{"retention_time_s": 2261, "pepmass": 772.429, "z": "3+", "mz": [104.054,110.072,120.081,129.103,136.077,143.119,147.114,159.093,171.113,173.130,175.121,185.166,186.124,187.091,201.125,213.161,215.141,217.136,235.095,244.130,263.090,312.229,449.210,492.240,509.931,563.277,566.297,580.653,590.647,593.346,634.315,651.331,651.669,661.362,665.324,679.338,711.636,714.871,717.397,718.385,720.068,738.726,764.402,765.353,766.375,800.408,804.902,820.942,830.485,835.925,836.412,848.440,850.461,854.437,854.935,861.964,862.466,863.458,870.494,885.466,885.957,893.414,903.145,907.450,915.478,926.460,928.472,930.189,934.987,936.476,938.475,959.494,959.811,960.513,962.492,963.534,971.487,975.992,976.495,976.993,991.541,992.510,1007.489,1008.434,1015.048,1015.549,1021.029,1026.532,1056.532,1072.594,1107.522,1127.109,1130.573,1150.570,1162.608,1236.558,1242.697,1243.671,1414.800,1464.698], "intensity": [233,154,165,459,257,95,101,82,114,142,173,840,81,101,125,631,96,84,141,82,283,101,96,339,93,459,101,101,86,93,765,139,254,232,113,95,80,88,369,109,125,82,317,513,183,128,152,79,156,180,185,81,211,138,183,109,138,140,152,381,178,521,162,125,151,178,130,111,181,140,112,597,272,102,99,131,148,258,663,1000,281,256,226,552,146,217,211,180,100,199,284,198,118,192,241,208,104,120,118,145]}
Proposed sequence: TGKTVEDAVTAGLIELGVEREK
Match probability: 90%
Also possible: none
Mods: none
Monoisotopic mass: 2314.2380 Da
Matched intensity: 12%
Source protein: RNA-binding protein KhpB (khpB, A0A8S0W1S5)
Measured neutral mass: 2314.265 Da
Residues whose order the peaks leave open: T1-K3, T4-E6, D7-V9, T10-A11, I14-E15, G17-E21
What each peak is:
147.114	y1
717.397	y6
830.485	y7
1072.594	y9
593.346	y10^2+
1242.697	y11
1414.800	y13
850.461	y16^2+
1015.048	y19^2+
1130.573	b12
1243.671	b13
129.103	y1-H2O
1056.532	b11-NH3
1015.549	y19^2+ isotope
Probably co-isolated: IVVAYDKTGKPITTHDLEVDGAMAAWMR, charge 4, m/z 772.90; its peaks: y1 175.121, b2 213.161, b3 312.229, y3 492.240, y4 563.277, y5 634.315, b6 661.362, y6 765.353, y8 893.414, y11 1236.558

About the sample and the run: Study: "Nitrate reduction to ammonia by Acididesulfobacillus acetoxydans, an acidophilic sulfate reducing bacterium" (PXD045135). The analysed material came from Acididesulfobacillus acetoxydans. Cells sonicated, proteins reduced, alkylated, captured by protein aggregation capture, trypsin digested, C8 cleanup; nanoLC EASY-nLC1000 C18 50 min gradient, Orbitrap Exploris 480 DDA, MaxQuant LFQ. Recorded for this sample: strain: DSM 29876; material: cells; medium: anoxic basal medium with glycerol and yeast extract; time: mid-exponential phase; treatment: nitrate as electron acceptor (20 mM nitrate). The enzyme used for digestion was trypsin. The fragmentation method was HCD, and the measurements were made on Orbitrap Exploris 480.